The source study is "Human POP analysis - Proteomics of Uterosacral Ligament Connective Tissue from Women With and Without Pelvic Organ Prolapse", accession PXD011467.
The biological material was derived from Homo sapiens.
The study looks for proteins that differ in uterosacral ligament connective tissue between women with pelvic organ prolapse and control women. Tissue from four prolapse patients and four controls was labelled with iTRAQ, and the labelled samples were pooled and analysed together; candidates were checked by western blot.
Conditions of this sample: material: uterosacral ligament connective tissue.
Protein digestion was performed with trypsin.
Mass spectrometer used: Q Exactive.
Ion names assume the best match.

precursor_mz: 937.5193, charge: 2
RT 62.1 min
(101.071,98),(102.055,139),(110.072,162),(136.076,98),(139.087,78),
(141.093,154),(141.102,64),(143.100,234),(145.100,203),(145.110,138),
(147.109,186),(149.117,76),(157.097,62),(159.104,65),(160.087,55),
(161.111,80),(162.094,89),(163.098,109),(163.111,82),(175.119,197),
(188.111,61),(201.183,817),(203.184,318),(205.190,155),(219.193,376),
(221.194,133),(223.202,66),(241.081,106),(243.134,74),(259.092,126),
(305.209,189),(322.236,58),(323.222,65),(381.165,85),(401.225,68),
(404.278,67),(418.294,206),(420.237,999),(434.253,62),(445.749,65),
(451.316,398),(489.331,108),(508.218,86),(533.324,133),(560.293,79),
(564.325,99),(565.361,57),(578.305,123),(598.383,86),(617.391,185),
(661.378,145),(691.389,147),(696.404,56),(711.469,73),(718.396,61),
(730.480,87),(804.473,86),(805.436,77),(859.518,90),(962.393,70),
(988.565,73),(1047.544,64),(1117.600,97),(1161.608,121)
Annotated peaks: 451.316 -> y1; 565.361 -> y2; 696.404 -> y3; 420.237 -> b1; 578.305 -> b3; 691.389 -> b4; 804.473 -> b5; 560.293 -> b3-H2O; 1047.544 -> b7-H2O; 305.209 -> intact tag
Best hit: [iTRAQ8plex]-DGTILC[Carbamidomethyl]TLMNK[iTRAQ8plex], very high
Formula: C66[13C]14H140N20[15N]2O24S2
Precursor mass error: -1.2 ppm
Matched intensity: 24%
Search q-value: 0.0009
Protein's organism: Homo sapiens
Neutral mass: 1873.024 Da
Likely also present: [iTRAQ8plex]-DIQGSLQDIFK[iTRAQ8plex] (2+, m/z 936.53): 533.324 -> b2; 598.383 -> y2; 661.378 -> b3; 711.469 -> y3; 718.396 -> b4; 805.436 -> b5